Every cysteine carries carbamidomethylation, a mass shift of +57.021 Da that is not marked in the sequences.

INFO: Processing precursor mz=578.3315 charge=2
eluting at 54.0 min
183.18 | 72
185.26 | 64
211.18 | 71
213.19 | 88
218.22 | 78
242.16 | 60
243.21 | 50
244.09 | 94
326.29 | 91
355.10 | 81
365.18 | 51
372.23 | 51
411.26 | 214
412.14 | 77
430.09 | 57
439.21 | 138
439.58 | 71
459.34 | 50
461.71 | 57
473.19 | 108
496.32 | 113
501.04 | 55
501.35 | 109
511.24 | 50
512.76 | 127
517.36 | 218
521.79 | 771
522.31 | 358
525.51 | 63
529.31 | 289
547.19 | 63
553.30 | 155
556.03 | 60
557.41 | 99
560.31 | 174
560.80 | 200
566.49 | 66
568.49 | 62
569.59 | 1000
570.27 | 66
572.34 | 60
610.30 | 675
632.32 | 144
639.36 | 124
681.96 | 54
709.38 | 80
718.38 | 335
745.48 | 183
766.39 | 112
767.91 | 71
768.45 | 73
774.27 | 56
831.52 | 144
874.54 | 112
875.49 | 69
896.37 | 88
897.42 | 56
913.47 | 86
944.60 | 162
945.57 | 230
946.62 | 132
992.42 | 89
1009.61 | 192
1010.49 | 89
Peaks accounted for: 183.18: a2, 211.18: b2, 242.16: y2-H2O, 411.26: b4, 412.14: b4 13C, 496.32: a5 or b9-H2O++, 517.36: y4, 521.79: y9++, 569.59: p-H2O++, 632.32: y5, 639.36: b6, 745.48: y6, 768.45: b7, 874.54: y7, 875.49: y7 13C, 896.37: b8, 897.42: b8 13C, 945.57: y8, 946.62: y8 13C, 1009.61: b9, 1010.49: b9 13C
Leading candidate: LPAELDEKLK
Chance of being right: 99%
Modified residues: none | Chemical formula: C52H90N12O17 | Matched intensity: 45% | Bonds covered: 9 of 9 | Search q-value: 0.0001 | Source protein: Acetyl-CoA carboxylase (AB1Y20_014521, A0AB34IBJ9) | Neutral mass: 1154.648 Da | Order not shown by the fragments: none

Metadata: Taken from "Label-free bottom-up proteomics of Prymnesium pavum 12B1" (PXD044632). Origin (species): Prymnesium parvum. The sample: strain: 12B1; material: lyophilized cell pellet; extract: tryptic peptides (urea/SDS lysate). The enzyme used for digestion was trypsin. Run on Orbitrap Fusion, fragmented with CID. MS2 resolution: low (0.5 m/z tolerance).